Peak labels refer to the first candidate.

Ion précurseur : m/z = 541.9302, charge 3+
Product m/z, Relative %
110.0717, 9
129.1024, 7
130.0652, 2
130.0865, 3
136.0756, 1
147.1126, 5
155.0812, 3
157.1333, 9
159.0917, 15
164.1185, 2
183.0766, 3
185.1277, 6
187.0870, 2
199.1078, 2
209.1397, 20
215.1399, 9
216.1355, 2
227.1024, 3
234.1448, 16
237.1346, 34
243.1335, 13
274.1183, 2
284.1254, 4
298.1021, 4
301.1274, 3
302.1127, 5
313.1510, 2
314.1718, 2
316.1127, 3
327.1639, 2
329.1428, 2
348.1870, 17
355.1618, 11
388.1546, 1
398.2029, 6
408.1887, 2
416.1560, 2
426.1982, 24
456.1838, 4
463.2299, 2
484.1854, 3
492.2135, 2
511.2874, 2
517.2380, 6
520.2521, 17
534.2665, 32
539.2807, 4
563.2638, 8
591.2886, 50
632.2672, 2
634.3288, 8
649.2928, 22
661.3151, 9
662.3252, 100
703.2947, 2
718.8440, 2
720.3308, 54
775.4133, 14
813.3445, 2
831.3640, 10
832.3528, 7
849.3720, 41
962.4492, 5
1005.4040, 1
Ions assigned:
mz,ion
147.1126,y1
234.1448,y2
348.1870,y3
534.2665,y4
649.2928,y5
720.3308,y6
849.3720,y7
962.4492,y8
237.1346,b2
463.2299,b4
520.2521,b5
591.2886,b6
662.3252,b7
775.4133,b8
129.1024,y1-H2O
130.0865,y1-NH3
216.1355,y2-H2O
517.2380,y4-NH3
632.2672,y5-NH3
831.3640,y7-H2O
832.3528,y7-NH3
209.1397,a2
634.3288,a7
157.1333,int AL-CO
185.1277,int AL
199.1078,int PE-CO
215.1399,int LE-CO
227.1024,int PE
243.1335,int LE
274.1183,int DW-CO
284.1254,int PEG
298.1021,int EAD-H2O
301.1274,int WN
302.1127,int DW
314.1718,int ALE
316.1127,int EAD
329.1428,int EGAA
355.1618,int PEGA
416.1560,int DWN
426.1982,int PEGAA
539.2807,int PEGAAL
110.0717,imm(H)
159.0917,imm(W)
Assignment: HVPEGAALEADWNSK (prob. 99%)
Modified residues: none | Elemental formula: C71H106N20O24 | Monoisotopic mass: 1622.7689 Da | Explained intensity: 91% | Bond coverage: 12 of 14 | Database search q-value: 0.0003 | Species: Brachypodium distachyon | Order taken from the database: H1-V2, P3-E4

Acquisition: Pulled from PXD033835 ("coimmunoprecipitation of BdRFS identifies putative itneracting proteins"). Sample from Brachypodium distachyon. Recorded for this sample: material: leaf; health: healthy; extract: co-immunoprecipitation eluate, in-gel trypsin digest. Protease used: trypsin. Data were collected on Q Exactive HF. These are deconvoluted peaks, so an ion of higher charge, the precursor included, can appear at its 1+ m/z.